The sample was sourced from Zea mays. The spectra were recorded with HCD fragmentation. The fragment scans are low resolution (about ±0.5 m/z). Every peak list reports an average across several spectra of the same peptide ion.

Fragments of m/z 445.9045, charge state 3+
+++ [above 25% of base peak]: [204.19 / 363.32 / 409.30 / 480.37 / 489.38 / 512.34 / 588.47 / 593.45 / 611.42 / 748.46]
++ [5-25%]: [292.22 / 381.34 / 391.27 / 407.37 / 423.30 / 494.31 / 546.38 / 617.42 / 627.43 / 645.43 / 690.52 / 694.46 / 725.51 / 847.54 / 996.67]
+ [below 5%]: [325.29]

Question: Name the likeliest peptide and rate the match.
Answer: MAHTAVHVWVGK
Posterior probability: 99%

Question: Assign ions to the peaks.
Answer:
* 204.19 = y2
* 489.38 = y4
* 588.47 = y5
* 725.51 = y6
* 363.32 = y6(2+)
* 996.67 = y9
* 512.34 = b5
* 611.42 = b6
* 748.46 = b7
* 847.54 = b8
* 423.30 = b4-H2O
* 494.31 = b5-H2O

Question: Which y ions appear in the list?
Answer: y2, y4, y5, y6 and y9.

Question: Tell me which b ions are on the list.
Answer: b5, b6, b7 and b8.

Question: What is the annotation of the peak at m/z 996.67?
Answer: The ion at m/z 996.67 is y9, corresponding to the last 9 residues (TAVHVWVGK), charge 1+.